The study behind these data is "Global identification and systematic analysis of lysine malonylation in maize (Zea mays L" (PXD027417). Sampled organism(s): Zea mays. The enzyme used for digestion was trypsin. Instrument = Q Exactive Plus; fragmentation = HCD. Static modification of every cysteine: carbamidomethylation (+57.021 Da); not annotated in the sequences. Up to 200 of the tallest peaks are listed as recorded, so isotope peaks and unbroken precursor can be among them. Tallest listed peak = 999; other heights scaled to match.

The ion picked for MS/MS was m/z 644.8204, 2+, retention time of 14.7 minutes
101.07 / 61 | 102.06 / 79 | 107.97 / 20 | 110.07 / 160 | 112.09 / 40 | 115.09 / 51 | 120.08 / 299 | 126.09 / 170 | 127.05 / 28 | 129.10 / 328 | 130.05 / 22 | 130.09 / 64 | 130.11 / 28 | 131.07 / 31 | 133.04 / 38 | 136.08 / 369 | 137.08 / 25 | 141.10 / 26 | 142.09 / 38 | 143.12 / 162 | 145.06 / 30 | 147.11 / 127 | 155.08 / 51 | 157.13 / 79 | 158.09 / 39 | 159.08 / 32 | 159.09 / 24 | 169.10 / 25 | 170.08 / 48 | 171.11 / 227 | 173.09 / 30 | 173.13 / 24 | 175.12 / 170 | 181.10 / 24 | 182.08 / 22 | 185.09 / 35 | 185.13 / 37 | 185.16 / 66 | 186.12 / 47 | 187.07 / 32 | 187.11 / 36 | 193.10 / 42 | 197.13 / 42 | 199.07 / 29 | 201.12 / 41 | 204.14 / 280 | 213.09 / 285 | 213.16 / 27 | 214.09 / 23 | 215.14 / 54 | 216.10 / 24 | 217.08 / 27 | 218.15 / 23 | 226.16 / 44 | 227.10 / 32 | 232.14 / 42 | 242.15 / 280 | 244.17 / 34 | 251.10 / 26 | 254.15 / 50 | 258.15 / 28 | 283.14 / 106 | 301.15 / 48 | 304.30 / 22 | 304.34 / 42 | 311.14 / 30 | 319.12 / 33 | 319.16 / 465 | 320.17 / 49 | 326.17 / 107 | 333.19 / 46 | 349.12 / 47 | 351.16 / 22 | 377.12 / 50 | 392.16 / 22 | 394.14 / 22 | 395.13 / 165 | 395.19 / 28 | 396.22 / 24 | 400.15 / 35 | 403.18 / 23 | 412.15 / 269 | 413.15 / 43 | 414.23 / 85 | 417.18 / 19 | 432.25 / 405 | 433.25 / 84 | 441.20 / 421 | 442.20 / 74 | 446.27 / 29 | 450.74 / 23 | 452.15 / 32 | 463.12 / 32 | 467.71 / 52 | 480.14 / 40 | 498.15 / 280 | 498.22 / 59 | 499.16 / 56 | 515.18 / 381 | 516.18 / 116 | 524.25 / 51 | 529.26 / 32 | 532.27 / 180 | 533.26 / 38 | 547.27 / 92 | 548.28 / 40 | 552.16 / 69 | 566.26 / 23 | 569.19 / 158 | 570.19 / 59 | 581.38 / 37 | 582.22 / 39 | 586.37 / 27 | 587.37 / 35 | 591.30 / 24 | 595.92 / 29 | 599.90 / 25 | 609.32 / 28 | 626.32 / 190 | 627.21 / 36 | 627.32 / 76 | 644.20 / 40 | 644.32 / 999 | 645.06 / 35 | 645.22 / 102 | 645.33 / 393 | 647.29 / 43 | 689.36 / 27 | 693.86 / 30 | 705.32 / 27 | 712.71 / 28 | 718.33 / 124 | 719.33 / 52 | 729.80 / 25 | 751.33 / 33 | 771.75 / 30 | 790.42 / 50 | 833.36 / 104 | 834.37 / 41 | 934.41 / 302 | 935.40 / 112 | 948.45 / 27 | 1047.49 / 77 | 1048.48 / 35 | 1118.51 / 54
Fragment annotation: 175.12 = y1 +R; 232.14 = y2 +G; 532.27 = y4 +HY; 647.29 = y5 +D; 718.33 = y6 +A; 833.36 = y7 +D; 417.18 = y7²⁺; 934.41 = y8 +T; 467.71 = y8²⁺; 1047.49 = y9 +I; 524.25 = y9²⁺; 171.11 = b2 +GL; 242.15 = b3 +A; 529.26 = b10²⁺; 158.09 = y1-NH3; 351.16 = y6-NH3²⁺; 143.12 = a2; 110.07 = imm(H); 112.09 = imm(R-NH3); 136.08 = imm(Y); 137.08 = imm(Y) 13C; 533.26 = y4 13C; 719.33 = y6 13C; 834.37 = y7 13C; 935.40 = y8 13C; 1048.48 = y9 13C
Hits:
  GLAITDADHYGR (0.99)
Formula: C55H85N17O19
Calculated monoisotopic mass: 1287.6208 Da
Precursor error: +4.3 ppm
Explained intensity: 22%
Order not fixed by the main ion series: G1-L2, H9-Y10